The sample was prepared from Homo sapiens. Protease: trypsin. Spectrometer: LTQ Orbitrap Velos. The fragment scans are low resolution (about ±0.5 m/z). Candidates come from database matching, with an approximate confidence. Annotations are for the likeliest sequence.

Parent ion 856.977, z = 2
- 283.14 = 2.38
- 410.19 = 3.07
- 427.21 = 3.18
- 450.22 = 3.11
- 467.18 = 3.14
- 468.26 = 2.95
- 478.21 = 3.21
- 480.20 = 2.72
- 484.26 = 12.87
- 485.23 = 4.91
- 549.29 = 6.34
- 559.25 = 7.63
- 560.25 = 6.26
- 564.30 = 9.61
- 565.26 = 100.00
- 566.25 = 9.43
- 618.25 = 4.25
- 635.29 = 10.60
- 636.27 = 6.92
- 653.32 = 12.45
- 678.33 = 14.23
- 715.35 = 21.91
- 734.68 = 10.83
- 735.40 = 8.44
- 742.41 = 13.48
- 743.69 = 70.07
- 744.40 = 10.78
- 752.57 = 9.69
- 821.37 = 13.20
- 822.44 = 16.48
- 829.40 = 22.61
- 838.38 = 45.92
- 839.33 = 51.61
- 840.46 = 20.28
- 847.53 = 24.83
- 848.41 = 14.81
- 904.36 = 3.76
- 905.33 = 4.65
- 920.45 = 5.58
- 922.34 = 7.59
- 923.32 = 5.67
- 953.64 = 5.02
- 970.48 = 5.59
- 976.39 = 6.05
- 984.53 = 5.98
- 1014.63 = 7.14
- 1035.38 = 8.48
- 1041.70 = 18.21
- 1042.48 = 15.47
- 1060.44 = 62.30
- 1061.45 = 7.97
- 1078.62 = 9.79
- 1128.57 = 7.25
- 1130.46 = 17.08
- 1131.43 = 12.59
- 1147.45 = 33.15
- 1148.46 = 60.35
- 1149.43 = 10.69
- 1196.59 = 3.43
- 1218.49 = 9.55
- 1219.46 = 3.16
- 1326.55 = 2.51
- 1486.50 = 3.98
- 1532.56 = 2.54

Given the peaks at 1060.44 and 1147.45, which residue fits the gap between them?
The spacing comes out at 87.01. That corresponds to serine (S), residue mass 87.03.

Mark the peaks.
450.22	y3-18
467.18	a5
478.21	b5-17
549.29	b6-17
565.26	y4
566.25	b6
635.29	b7-18
653.32	b7
678.33	y5
715.35	y13^2
743.69	y14^2
904.36	b10-18
905.33	b10-17
922.34	b10
923.32	b10 13C
1035.38	b11
1060.44	y9
1061.45	y9 13C
1130.46	y10-17 or b12-18
1147.45	y10
1148.46	b12
1149.43	b12 13C
1218.49	y11
1219.46	y11 13C

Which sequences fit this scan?
LLGPNASPDGLIPWTR(+6.02) (0.99)

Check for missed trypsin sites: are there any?
There are none.

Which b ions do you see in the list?
b6, b7, b10, b11 and b12.

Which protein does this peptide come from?
Signal transducer and activator of transcription 1-alpha/beta (STAT1, P42224), residues 526 to 541.

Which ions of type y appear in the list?
y4, y5, y9, y10, y11, y13 and y14.